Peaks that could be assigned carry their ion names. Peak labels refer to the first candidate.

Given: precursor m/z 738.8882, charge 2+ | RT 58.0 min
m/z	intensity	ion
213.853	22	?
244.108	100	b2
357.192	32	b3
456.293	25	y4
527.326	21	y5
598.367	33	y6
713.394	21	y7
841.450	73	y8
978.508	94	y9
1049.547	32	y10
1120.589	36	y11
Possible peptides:
1. GWLAAHQDAAPALR | very high
Modifications: none
Chemical formula: C66H101N21O18
Theoretical neutral mass: 1475.7633 Da
Bond coverage: 9 of 13
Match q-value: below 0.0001
Stretches of unproven order: G1-W2, P11-R14

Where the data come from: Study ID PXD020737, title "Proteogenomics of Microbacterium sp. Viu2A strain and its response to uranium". Organism(s): Microbacterium sp. Proteins separated briefly by SDS-PAGE, excised as polyacrylamide bands, trypsin-digested; peptides analysed by nanoLC-MS/MS on a Q Exactive HF with a 180-min gradient. Sample conditions: strain: Viu2A. Enzymatic digestion was performed using trypsin. Measurements were performed with Q Exactive HF as the instrument.